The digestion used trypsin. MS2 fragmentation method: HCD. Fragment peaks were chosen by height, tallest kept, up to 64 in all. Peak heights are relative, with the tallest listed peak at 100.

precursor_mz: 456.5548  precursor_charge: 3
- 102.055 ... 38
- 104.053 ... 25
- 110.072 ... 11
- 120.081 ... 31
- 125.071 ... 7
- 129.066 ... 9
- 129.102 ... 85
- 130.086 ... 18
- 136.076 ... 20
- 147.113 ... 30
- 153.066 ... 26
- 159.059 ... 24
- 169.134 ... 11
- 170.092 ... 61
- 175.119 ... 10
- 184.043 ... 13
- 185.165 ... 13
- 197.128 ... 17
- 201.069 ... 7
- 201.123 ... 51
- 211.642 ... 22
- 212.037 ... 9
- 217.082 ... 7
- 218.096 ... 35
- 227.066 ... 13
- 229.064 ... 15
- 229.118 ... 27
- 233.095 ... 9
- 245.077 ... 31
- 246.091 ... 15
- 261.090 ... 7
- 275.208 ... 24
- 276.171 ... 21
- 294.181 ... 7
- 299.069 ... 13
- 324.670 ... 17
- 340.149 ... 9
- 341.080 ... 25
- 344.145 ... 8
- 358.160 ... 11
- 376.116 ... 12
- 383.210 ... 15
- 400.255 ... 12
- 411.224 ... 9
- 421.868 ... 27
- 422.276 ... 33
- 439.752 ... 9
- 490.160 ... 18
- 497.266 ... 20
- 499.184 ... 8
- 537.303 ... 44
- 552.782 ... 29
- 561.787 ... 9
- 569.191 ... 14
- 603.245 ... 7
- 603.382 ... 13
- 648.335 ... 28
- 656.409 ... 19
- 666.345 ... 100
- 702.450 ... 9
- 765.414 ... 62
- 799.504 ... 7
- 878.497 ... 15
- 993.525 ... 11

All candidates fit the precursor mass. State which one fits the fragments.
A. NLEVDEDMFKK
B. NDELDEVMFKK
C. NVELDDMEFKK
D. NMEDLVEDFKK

Candidate D, NMEDLVEDFKK. For the b and y ions, the match counts are 4 for A, 4 for B, 4 for C and 16 for D.

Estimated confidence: almost certain, 99%
Annotation:
  147.113 y1
  275.208 y2
  422.276 y3
  211.642 y3^2
  537.303 y4
  666.345 y5
  765.414 y6
  383.210 y6^2
  878.497 y7
  439.752 y7^2
  993.525 y8
  497.266 y8^2
  561.787 y9^2
  246.091 b2
  490.160 b4
  603.245 b5
  129.102 y1-H2O
  130.086 y1-NH3
  648.335 y5-H2O
  324.670 y5-H2O^2
  552.782 y9-H2O^2
  229.064 b2-NH3
  218.096 a2
  201.123 internal DL-CO
  217.082 internal ED-CO
  227.066 internal ED-H2O
  229.118 internal DL
  233.095 internal ME-CO
  245.077 internal ED
  261.090 internal ME
  276.171 internal FK
  340.149 internal EDL-H2O
  344.145 internal VED
  358.160 internal EDL
  376.116 internal MED
  102.055 imm. E
  104.053 imm. M
  120.081 imm. F